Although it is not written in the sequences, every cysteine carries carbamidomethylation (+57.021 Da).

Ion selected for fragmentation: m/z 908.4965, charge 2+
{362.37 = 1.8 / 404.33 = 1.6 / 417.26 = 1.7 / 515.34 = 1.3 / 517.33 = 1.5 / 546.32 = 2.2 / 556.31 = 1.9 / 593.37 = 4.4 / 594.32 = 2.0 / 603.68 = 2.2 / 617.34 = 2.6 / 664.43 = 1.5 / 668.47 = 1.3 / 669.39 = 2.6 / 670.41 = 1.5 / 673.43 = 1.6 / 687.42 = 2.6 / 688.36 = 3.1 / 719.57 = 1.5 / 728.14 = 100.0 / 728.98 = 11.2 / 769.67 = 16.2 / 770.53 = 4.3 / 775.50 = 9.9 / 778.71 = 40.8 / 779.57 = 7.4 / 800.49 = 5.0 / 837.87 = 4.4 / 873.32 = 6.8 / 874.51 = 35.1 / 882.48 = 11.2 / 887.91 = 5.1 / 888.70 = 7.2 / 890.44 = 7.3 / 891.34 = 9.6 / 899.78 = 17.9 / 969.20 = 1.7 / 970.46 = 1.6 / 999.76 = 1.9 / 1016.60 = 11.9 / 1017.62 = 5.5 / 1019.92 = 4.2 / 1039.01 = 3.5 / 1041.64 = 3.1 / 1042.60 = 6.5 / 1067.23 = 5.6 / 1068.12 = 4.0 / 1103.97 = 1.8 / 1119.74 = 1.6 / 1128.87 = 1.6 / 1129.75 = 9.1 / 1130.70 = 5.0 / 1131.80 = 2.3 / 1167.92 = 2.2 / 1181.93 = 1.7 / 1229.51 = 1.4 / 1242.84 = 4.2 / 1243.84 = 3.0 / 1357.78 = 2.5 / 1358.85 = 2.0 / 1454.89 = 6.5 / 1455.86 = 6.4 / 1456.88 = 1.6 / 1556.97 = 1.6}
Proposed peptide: IFTPN[+0.9840]LLQISAAELER, very likely
Modified residues: deamidation on N5 | Elemental formula: C82H134N20O26 | Calculated mass: 1814.9778 Da | Precursor error: +0.3 ppm | Share of listed intensity explained: 59% | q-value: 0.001 | Source protein: SWI/SNF chromatin-remodeling complex subunit SNF5 (SNF5, P18480) | Position in protein: 647-662 | Protein's organism: Saccharomyces cerevisiae | Observed mass: 1814.978 Da
Ion assignments:
y5	617.34
b6-H2O	669.39
b6	687.42
y6	688.36
y13^2	728.14
y14-H2O^2	769.67
y7	775.50
y14^2	778.71
b7	800.49
y8	888.70
parent-H2O^2	899.78
y9	1016.60
y9 iso1	1017.62
b9	1041.64
y10	1129.75
y10 iso1	1130.70
y12	1357.78
y12 iso1	1358.85
y13	1454.89
y13 iso1	1455.86

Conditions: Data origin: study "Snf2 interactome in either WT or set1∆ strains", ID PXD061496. Sample organism: Saccharomyces cerevisiae. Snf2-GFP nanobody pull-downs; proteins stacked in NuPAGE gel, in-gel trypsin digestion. Conditions of this sample: material: Snf2-GFP affinity purification; extract: GFP nanobody pull-down, in-gel trypsin digest. Enzyme used for proteolysis: trypsin. Measurements were performed with Orbitrap Fusion as the instrument. Fragments were measured at unit resolution, so match them within 0.5 m/z.